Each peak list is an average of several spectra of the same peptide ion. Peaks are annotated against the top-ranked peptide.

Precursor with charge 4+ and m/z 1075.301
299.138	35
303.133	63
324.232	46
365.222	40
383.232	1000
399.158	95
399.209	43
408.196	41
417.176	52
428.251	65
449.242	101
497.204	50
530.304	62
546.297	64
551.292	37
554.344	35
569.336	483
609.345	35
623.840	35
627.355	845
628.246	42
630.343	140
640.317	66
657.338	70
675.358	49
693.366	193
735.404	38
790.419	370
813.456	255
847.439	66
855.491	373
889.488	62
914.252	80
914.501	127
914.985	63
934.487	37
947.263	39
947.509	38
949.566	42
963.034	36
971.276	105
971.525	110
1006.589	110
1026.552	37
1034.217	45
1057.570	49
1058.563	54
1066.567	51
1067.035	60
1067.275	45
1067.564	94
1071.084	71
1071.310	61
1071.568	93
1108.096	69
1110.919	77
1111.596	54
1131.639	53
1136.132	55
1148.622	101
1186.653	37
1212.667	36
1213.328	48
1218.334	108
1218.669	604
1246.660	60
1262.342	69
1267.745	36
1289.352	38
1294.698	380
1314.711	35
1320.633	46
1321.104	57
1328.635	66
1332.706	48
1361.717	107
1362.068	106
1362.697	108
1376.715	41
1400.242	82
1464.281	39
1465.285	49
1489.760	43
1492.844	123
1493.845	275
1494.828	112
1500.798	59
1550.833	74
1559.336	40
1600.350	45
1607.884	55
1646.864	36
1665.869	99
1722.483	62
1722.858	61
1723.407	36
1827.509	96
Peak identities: y5 (630.343) | y7 +PK (855.491) | y7^2 (428.251) | y9 +YI (1131.639) | y10 +D (1246.660) | y10^2 (623.840) | y11 +D (1361.717) | y13 +GA (1489.760) | y19^2 (1057.570) | y25^2 (1400.242) | y26^2 +K (1464.281) | y33^3 (1218.334) | y36^3 +N[Deamidated]PM (1332.706) | b3 +SQS (303.133) | b5-H2O (497.204) | b6-H2O (628.246)
Best hit: SQSN[Deamidated]PMPIIMVTAKGEEVDRIVGLEIGADDYIPKPFNPR, probability 0.90
Formula: C190H305N49O60S2 | Protein match: DNA-binding dual transcriptional regulator OmpR (ompR, P0AA16) | Protein positions: 72-110 | Species: Escherichia coli

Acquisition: organism=Escherichia coli. Fragmentation technique: HCD.